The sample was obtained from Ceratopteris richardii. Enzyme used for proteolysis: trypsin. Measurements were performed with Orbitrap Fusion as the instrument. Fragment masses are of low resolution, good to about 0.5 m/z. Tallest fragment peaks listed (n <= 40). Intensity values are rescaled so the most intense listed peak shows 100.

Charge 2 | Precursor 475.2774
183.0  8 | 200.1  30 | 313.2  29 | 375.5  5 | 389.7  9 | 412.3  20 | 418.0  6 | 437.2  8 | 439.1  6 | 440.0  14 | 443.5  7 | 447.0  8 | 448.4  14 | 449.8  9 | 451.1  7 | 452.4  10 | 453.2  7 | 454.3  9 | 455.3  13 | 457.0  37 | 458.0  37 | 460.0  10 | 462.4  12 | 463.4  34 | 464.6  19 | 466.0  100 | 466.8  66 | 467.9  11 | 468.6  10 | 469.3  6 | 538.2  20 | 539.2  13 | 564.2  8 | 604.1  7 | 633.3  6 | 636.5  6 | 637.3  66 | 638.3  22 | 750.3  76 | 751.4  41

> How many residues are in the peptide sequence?
A total of 8 residues.

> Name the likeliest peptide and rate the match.
AQIVTYVR
Certainty: 0.99
Alternatives: none

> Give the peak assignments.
{"183.0": "b2-NH3", "200.1": "b2", "313.2": "b3", "412.3": "b4", "437.2": "y3", "440.0": "y7 2+", "466.0": "parent-H2O 2+", "538.2": "y4", "637.3": "y5", "638.3": "y5 iso1", "750.3": "y6", "751.4": "y6 iso1"}